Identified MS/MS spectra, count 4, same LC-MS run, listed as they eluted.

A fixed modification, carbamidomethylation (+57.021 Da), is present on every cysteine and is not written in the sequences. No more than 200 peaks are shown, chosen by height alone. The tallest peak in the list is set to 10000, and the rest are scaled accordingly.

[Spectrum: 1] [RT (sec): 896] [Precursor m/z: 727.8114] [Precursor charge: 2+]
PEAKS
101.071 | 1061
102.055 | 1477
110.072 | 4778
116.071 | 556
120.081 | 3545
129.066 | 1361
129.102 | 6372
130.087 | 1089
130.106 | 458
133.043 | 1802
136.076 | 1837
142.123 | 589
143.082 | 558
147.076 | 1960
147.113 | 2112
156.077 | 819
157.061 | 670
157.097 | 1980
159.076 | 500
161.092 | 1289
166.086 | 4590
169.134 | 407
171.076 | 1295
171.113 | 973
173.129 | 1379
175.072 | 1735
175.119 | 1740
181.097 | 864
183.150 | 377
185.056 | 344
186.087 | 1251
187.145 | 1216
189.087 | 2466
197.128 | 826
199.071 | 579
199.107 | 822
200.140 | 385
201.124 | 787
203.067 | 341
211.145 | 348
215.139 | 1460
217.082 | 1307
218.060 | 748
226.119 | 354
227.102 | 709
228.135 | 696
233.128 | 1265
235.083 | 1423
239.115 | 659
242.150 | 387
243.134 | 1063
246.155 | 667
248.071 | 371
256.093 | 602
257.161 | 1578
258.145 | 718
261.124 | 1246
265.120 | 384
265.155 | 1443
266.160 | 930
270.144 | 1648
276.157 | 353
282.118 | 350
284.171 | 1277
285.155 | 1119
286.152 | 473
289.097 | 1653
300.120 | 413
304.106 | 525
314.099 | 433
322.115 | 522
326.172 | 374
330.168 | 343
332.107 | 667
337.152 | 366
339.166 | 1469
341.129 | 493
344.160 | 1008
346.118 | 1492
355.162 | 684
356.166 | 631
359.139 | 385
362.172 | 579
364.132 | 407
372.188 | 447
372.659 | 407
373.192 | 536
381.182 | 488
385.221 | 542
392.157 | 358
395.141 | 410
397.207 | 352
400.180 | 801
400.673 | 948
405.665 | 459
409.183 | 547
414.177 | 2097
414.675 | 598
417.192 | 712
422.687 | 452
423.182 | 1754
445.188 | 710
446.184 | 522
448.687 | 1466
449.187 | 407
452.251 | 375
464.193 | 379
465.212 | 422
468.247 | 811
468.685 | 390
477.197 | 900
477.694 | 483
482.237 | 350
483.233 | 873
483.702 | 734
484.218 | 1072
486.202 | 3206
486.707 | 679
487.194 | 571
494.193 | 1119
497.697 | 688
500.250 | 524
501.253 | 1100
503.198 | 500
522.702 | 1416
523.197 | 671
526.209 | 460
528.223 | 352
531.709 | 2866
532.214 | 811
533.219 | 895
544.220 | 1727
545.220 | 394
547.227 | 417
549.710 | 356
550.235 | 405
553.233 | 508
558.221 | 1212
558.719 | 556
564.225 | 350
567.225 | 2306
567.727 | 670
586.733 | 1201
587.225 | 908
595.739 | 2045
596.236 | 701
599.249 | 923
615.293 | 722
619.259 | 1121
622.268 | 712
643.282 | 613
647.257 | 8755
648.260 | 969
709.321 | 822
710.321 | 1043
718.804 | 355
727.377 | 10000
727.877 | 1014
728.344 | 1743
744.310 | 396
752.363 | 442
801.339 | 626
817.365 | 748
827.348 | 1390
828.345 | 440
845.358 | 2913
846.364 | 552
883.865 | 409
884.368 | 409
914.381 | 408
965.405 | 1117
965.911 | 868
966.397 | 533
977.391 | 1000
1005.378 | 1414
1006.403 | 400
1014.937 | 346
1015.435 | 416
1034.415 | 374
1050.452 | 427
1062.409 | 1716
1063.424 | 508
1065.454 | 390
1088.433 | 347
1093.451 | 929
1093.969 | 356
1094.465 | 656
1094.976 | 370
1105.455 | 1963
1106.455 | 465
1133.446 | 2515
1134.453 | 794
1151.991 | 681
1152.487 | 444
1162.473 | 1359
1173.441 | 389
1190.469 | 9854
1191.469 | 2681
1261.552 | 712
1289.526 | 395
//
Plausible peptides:
#1 RECSNPTCGAGVF - 0.99
Precursor mass error: +0.3 ppm; Matched intensity: 40%; Protein: Ubiquitin-ribosomal protein eS31 fusion protein (RPS31, P05759)
Matched peaks:
m/z 166.086: y1
m/z 265.155: y2
m/z 286.152: b2
m/z 446.184: b3
m/z 533.219: b4
m/z 647.257: b5
m/z 744.310: b6
m/z 372.659: b6 2+
m/z 845.358: b7
m/z 423.182: b7 2+
m/z 503.198: b8 2+
m/z 1062.409: b9
m/z 531.709: b9 2+
m/z 1133.446: b10
m/z 567.225: b10 2+
m/z 1190.469: b11
m/z 595.739: b11 2+
m/z 1289.526: b12
m/z 827.348: b7-H2O
m/z 414.177: b7-H2O 2+
m/z 494.193: b8-H2O 2+
m/z 522.702: b9-H2O 2+
m/z 523.197: b9-NH3 2+
m/z 558.221: b10-H2O 2+
m/z 1173.441: b11-NH3
m/z 586.733: b11-H2O 2+
m/z 587.225: b11-NH3 2+
m/z 619.259: a5
m/z 817.365: a7
m/z 1034.415: a9
m/z 1105.455: a10
m/z 1162.473: a11
m/z 718.804: parent-H2O 2+
m/z 186.087: int(GAG)
m/z 228.135: int(AGV)
m/z 285.155: int(GAGV)
m/z 289.097: int(CGA)
m/z 341.129: int(PTC-H2O)
m/z 346.118: int(CGAG)
m/z 359.139: int(PTC)
m/z 400.180: int(SNPT)
m/z 487.194: int(PTCGA)
m/z 544.220: int(PTCGAG)
m/z 102.055: Imm-E
m/z 120.081: Imm-F
m/z 133.043: Imm-C(cam)
m/z 414.675: b7-H2O 2+ isotope
m/z 532.214: b9 2+ isotope
m/z 545.220: int(PTCGAG) isotope
m/z 558.719: b10-H2O 2+ isotope
m/z 567.727: b10 2+ isotope
m/z 596.236: b11 2+ isotope
m/z 648.260: b5 isotope
m/z 828.345: b7-H2O isotope
m/z 846.364: b7 isotope
m/z 1106.455: a10 isotope
m/z 1134.453: b10 isotope
m/z 1191.469: b11 isotope

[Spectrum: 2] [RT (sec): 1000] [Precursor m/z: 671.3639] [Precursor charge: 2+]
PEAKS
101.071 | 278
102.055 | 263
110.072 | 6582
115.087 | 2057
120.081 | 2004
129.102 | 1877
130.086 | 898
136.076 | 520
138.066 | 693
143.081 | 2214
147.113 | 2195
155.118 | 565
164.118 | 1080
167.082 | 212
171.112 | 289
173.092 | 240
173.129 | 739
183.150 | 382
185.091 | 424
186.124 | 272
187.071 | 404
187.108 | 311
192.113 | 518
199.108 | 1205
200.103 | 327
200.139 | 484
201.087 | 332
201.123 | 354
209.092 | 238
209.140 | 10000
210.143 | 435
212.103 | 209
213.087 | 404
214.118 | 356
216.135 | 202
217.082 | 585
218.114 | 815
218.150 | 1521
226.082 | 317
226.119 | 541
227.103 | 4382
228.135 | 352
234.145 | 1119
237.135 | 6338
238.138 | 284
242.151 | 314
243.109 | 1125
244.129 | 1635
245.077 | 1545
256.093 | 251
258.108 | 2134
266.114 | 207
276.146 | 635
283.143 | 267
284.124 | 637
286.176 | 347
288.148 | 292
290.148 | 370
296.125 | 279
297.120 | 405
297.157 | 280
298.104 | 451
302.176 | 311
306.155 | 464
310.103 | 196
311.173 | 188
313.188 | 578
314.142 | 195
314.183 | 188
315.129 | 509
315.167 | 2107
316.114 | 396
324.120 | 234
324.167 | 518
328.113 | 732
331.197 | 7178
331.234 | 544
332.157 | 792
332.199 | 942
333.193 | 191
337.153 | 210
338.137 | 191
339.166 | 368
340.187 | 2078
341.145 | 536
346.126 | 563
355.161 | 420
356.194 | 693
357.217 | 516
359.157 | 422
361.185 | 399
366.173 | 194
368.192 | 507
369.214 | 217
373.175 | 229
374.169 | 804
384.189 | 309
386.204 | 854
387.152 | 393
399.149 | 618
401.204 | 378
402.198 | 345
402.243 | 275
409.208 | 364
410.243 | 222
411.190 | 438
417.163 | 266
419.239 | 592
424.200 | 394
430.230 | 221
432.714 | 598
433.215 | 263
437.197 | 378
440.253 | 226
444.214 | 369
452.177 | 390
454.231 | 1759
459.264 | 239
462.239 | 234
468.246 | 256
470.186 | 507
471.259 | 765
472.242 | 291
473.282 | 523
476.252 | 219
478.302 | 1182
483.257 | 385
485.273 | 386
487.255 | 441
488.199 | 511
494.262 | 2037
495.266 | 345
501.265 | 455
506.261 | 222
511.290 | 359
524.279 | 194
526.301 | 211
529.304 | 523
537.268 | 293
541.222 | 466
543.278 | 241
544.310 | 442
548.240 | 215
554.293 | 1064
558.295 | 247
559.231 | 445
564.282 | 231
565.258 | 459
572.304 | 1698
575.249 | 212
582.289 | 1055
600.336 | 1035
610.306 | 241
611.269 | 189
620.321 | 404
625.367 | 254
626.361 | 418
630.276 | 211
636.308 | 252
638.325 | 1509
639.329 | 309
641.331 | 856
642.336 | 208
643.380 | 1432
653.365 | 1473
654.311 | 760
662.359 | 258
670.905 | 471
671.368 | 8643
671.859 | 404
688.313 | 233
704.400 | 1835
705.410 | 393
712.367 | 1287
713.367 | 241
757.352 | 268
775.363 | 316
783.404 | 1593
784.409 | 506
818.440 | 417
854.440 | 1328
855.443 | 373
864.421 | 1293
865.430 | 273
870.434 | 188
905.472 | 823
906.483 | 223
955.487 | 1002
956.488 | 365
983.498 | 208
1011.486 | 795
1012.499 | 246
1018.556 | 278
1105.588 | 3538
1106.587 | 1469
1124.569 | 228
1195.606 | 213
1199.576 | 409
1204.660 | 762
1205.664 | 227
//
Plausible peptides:
#1 HVSISNPEFLAK - 0.99
Precursor mass error: +3.3 ppm; Matched intensity: 38%; Protein: Lysine--tRNA ligase, cytoplasmic (KRS1, P15180)
Matched peaks:
m/z 147.113: y1
m/z 218.150: y2
m/z 331.234: y3
m/z 478.302: y4
m/z 704.400: y6
m/z 818.440: y7
m/z 905.472: y8
m/z 1018.556: y9
m/z 1105.588: y10
m/z 1204.660: y11
m/z 237.135: b2
m/z 324.167: b3
m/z 524.279: b5
m/z 638.325: b6
m/z 368.192: b7 2+
m/z 864.421: b8
m/z 432.714: b8 2+
m/z 1011.486: b9
m/z 1124.569: b10
m/z 1195.606: b11
m/z 129.102: y1-H2O
m/z 130.086: y1-NH3
m/z 200.139: y2-H2O
m/z 201.123: y2-NH3
m/z 501.265: y9-NH3 2+
m/z 306.155: b3-H2O
m/z 419.239: b4-H2O
m/z 620.321: b6-H2O
m/z 424.200: b8-NH3 2+
m/z 209.140: a2
m/z 983.498: a9
m/z 662.359: parent-H2O 2+
m/z 297.157: int(ISN-H2O)
m/z 315.167: int(ISN)
m/z 332.199: int(FLA)
m/z 341.145: int(NPE)
m/z 374.169: int(PEF)
m/z 402.198: int(SISN)
m/z 487.255: int(PEFL)
m/z 558.295: int(PEFLA)
m/z 102.055: Imm-E
m/z 110.072: Imm-H
m/z 120.081: Imm-F
m/z 210.143: a2 isotope
m/z 238.138: b2 isotope
m/z 433.215: b8 2+ isotope
m/z 639.329: b6 isotope
m/z 705.410: y6 isotope
m/z 865.430: b8 isotope
m/z 906.483: y8 isotope
m/z 1106.587: y10 isotope
m/z 1205.664: y11 isotope

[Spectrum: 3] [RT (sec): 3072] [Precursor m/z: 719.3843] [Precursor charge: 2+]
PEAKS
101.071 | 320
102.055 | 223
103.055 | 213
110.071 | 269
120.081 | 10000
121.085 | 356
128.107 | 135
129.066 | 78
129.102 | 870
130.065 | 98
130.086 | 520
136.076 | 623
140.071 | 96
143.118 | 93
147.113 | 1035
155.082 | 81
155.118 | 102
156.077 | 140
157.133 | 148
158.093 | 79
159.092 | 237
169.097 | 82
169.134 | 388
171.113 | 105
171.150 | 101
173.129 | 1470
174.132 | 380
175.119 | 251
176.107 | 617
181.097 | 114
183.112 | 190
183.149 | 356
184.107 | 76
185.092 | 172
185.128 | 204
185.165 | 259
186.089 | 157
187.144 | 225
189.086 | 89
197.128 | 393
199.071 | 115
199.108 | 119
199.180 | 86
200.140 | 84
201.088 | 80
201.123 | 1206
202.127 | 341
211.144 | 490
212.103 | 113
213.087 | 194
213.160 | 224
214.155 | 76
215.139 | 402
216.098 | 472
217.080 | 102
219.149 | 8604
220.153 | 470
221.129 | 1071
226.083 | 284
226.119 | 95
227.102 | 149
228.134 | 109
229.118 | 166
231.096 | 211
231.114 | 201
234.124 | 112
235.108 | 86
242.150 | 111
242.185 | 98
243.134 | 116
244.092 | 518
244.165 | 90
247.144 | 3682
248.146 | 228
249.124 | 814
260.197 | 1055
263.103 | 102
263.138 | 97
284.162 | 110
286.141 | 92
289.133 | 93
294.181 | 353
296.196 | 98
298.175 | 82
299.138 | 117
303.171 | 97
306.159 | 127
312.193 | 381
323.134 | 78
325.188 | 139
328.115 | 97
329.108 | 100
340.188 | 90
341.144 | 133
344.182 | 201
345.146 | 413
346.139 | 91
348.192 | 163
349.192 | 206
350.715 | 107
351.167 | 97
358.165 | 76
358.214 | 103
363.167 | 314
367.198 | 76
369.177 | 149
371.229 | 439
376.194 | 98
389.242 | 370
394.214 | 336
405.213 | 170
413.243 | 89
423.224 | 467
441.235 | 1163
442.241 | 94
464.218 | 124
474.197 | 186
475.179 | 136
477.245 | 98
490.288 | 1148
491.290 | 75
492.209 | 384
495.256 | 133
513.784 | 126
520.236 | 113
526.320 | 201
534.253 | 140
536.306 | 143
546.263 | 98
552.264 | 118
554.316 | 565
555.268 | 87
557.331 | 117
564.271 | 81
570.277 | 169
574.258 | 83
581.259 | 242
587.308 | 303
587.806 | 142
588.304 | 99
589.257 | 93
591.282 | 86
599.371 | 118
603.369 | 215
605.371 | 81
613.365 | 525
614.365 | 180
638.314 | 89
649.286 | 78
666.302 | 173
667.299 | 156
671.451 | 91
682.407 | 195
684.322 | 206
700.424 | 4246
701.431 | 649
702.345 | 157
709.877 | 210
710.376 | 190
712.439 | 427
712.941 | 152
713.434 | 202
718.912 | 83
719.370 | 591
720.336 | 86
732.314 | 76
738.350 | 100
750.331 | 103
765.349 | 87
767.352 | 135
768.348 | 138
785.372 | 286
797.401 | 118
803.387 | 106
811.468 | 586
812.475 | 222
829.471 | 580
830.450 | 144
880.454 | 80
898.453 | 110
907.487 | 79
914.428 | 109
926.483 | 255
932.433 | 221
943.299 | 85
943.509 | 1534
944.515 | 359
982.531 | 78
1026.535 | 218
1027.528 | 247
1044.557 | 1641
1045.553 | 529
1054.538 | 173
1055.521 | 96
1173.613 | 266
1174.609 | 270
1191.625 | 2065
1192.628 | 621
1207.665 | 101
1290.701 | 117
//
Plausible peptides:
#1 FVFTNEPLTEIK - 0.99
Precursor mass error: -0.8 ppm; Matched intensity: 70%; Protein: Large ribosomal subunit protein uL10 (RPP0, P05317)
Matched peaks:
m/z 147.113: y1
m/z 260.197: y2
m/z 389.242: y3
m/z 490.288: y4
m/z 603.369: y5
m/z 700.424: y6
m/z 350.715: y6 2+
m/z 829.471: y7
m/z 943.509: y8
m/z 1044.557: y9
m/z 1191.625: y10
m/z 1290.701: y11
m/z 247.144: b2
m/z 394.214: b3
m/z 495.256: b4
m/z 738.350: b6
m/z 129.102: y1-H2O
m/z 130.086: y1-NH3
m/z 242.185: y2-H2O
m/z 371.229: y3-H2O
m/z 682.407: y6-H2O
m/z 926.483: y8-NH3
m/z 1027.528: y9-NH3
m/z 1173.613: y10-H2O
m/z 1174.609: y10-NH3
m/z 587.308: y10-H2O 2+
m/z 477.245: b4-H2O
m/z 219.149: a2
m/z 183.149: int(PL-CO)
m/z 187.144: int(LT-CO)
m/z 197.128: int(LT-H2O)
m/z 199.108: int(EP-CO)
m/z 211.144: int(PL)
m/z 213.087: int(TE-H2O)
m/z 215.139: int(LT)
m/z 216.098: int(TN)
m/z 221.129: int(FT-CO)
m/z 226.083: int(NE-H2O)
m/z 227.102: int(EP)
m/z 231.096: int(TE)
m/z 231.114: int(FT-H2O)
m/z 243.134: int(EI)
m/z 244.092: int(NE)
m/z 249.124: int(FT)
m/z 294.181: int(PLT-H2O)
m/z 312.193: int(PLT)
m/z 323.134: int(NEP-H2O)
m/z 340.188: int(EPL)
m/z 341.144: int(NEP)
m/z 344.182: int(LTE)
m/z 348.192: int(VFT)
m/z 363.167: int(FTN)
m/z 441.235: int(EPLT)
m/z 492.209: int(FTNE)
m/z 554.316: int(PLTEI)
m/z 102.055: Imm-E
m/z 120.081: Imm-F
m/z 121.085: Imm-F isotope
m/z 220.153: a2 isotope
m/z 248.146: b2 isotope
m/z 442.241: int(EPLT) isotope
m/z 491.290: y4 isotope
m/z 587.806: y10-H2O 2+ isotope
m/z 588.304: y10-H2O 2+ 2nd isotope
m/z 701.431: y6 isotope
m/z 944.515: y8 isotope
m/z 1045.553: y9 isotope
m/z 1192.628: y10 isotope

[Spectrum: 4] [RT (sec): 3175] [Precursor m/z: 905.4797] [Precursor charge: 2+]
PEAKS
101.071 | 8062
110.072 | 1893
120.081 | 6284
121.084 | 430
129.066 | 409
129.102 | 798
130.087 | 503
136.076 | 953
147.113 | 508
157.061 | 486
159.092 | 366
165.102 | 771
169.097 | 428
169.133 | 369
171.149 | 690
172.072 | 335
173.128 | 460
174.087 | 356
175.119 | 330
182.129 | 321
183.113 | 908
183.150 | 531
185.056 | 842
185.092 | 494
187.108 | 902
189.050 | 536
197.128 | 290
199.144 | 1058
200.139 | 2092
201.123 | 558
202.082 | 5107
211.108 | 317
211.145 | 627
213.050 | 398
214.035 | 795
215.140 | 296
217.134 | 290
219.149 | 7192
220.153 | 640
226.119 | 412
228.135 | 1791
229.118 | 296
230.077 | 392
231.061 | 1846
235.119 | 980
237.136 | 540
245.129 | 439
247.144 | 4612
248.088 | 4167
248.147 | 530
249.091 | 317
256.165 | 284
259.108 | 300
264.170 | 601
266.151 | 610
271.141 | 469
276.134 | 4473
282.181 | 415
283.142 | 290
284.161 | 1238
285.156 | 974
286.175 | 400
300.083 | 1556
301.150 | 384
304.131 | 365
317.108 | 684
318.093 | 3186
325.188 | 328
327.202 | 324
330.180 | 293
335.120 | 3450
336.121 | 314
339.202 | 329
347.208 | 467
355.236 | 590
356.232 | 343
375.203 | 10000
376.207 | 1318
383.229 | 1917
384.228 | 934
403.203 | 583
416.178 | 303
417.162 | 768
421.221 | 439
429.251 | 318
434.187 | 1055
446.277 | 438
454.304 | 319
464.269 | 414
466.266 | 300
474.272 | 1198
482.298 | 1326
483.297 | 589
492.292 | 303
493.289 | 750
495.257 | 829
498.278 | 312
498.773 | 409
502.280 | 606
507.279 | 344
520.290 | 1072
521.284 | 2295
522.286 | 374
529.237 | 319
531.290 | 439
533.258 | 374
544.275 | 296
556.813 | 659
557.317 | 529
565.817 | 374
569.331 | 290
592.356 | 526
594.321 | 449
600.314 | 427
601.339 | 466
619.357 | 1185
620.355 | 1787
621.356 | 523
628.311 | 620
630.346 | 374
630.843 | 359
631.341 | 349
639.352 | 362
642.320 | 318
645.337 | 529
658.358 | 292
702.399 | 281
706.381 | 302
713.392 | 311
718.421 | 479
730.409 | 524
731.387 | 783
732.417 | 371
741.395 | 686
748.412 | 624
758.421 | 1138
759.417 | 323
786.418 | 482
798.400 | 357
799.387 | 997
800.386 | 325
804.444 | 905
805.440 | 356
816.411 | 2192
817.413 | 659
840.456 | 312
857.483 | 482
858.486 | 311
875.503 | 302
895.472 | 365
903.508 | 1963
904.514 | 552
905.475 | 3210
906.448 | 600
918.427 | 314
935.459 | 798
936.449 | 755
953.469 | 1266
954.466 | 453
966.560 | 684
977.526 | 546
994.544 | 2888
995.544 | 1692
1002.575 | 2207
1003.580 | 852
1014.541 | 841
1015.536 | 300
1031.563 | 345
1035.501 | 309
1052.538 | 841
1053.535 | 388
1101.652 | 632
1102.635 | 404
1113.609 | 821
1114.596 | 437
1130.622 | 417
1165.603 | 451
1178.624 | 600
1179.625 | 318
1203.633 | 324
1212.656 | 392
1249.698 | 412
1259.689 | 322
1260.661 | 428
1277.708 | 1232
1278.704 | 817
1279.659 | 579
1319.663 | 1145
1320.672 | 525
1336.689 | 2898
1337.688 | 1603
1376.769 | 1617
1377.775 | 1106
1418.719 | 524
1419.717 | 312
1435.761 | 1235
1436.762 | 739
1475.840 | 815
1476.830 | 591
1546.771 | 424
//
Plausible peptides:
#1 VFQVGNIVHPSVVVSND - 0.99
Precursor mass error: +1.5 ppm; Matched intensity: 70%; Protein: Serine--tRNA ligase, cytoplasmic (SES1, P07284)
Matched peaks:
m/z 248.088: y2
m/z 335.120: y3
m/z 434.187: y4
m/z 533.258: y5
m/z 816.411: y8
m/z 953.469: y9
m/z 1052.538: y10
m/z 1279.659: y12
m/z 1336.689: y13
m/z 1435.761: y14
m/z 247.144: b2
m/z 375.203: b3
m/z 474.272: b4
m/z 531.290: b5
m/z 645.337: b6
m/z 758.421: b7
m/z 857.483: b8
m/z 994.544: b9
m/z 1178.624: b11
m/z 1277.708: b12
m/z 639.352: b12 2+
m/z 1376.769: b13
m/z 1475.840: b14
m/z 230.077: y2-H2O
m/z 231.061: y2-NH3
m/z 317.108: y3-H2O
m/z 318.093: y3-NH3
m/z 416.178: y4-H2O
m/z 417.162: y4-NH3
m/z 798.400: y8-H2O
m/z 799.387: y8-NH3
m/z 935.459: y9-H2O
m/z 936.449: y9-NH3
m/z 1035.501: y10-NH3
m/z 1319.663: y13-NH3
m/z 1418.719: y14-NH3
m/z 1546.771: y15-NH3
m/z 628.311: b6-NH3
m/z 741.395: b7-NH3
m/z 840.456: b8-NH3
m/z 977.526: b9-NH3
m/z 1259.689: b12-H2O
m/z 1260.661: b12-NH3
m/z 630.346: b12-H2O 2+
m/z 219.149: a2
m/z 347.208: a3
m/z 446.277: a4
m/z 1249.698: a12
m/z 905.475: parent 2+
m/z 169.097: int(SV-H2O)
m/z 171.149: int(VV-CO)
m/z 172.072: int(GN)
m/z 174.087: int(SN-CO)
m/z 185.092: int(PS)
m/z 187.108: int(SV)
m/z 199.144: int(VV)
m/z 200.139: int(QV-CO)
m/z 202.082: int(SN)
m/z 228.135: int(QV)
m/z 235.119: int(HP)
m/z 237.136: int(VH)
m/z 266.151: int(PSV-H2O)
m/z 271.141: int(VGN)
m/z 276.134: int(FQ)
m/z 283.142: int(VSN-H2O)
m/z 284.161: int(PSV)
m/z 285.156: int(QVG)
m/z 286.175: int(SVV)
m/z 301.150: int(VSN)
m/z 327.202: int(NIV)
m/z 383.229: int(PSVV)
m/z 384.228: int(VGNI)
m/z 421.221: int(VHPS)
m/z 482.298: int(PSVVV)
m/z 569.331: int(PSVVVS)
m/z 101.071: Imm-Q
m/z 110.072: Imm-H
m/z 120.081: Imm-F
m/z 121.084: Imm-F isotope
m/z 220.153: a2 isotope
m/z 248.147: b2 isotope
m/z 249.091: y2 isotope
m/z 336.121: y3 isotope
m/z 376.207: b3 isotope
m/z 483.297: int(PSVVV) isotope
m/z 630.843: b12-H2O 2+ isotope
m/z 631.341: b12-H2O 2+ 2nd isotope
m/z 800.386: y8-NH3 isotope
m/z 817.413: y8 isotope
m/z 858.486: b8 isotope
m/z 954.466: y9 isotope
m/z 995.544: b9 isotope
m/z 1053.535: y10 isotope
m/z 1179.625: b11 isotope
m/z 1278.704: b12 isotope
m/z 1320.672: y13-NH3 isotope
m/z 1337.688: y13 isotope
m/z 1377.775: b13 isotope
m/z 1419.717: y14-NH3 isotope
m/z 1436.762: y14 isotope

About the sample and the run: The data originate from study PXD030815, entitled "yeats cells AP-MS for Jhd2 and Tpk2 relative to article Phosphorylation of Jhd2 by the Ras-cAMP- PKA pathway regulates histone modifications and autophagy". The sample derives from Saccharomyces cerevisiae. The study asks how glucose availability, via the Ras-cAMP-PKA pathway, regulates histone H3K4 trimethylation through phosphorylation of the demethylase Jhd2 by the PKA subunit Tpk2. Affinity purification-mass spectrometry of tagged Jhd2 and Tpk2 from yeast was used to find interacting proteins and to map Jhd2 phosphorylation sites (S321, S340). Recorded for this sample: material: affinity-purified protein complexes from cell lysate; medium: YPD rich medium; time: grown to OD600 1.0; extract: anti-FLAG or IgG bead affinity purification, on-bead trypsin digest. Enzyme: trypsin. Recorded with HCD fragmentation (instrument: Q Exactive HF).